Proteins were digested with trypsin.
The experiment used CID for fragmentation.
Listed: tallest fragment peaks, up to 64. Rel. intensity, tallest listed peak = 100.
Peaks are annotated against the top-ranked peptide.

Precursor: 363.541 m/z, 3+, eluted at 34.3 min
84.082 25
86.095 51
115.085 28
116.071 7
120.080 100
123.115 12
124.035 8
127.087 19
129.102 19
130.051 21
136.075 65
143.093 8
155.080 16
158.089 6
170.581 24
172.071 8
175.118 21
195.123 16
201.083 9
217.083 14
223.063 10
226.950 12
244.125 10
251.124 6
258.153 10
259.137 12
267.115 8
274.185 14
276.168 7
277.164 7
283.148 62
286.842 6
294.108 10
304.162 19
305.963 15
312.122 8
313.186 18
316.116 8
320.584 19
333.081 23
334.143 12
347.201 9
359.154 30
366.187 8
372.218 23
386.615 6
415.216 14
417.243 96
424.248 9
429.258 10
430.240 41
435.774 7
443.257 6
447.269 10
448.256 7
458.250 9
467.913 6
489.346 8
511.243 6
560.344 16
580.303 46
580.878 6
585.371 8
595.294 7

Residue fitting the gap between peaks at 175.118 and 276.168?
Taking the difference yields 101.050, in agreement with threonine (T), residue mass 101.048.

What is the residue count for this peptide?
It contains 10 residues.

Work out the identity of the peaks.
Imm-L/I at 86.095, a_2 at 115.085, y_1 at 175.118, a_3 at 244.125, y_2-H2O at 258.153, y_2-NH3 at 259.137, y_2 at 276.168, b_4 at 359.154, y_3-H2O at 429.258, y_3-NH3 at 430.240, int GIK(carb)T at 443.257, y_3 at 447.269, b_6-H2O at 511.243, y_4 at 560.344

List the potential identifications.
1. AAESLGIK(carb)TR: high, 90%

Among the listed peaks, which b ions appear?
b4.

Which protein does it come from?
1,2-phenylacetyl-CoA epoxidase subunit A (paaA, I3RB89), residues 80 to 89.

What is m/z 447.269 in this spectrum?
The ion at m/z 447.269 is y_3, corresponding to the last 3 residues (KTR), charge 1+.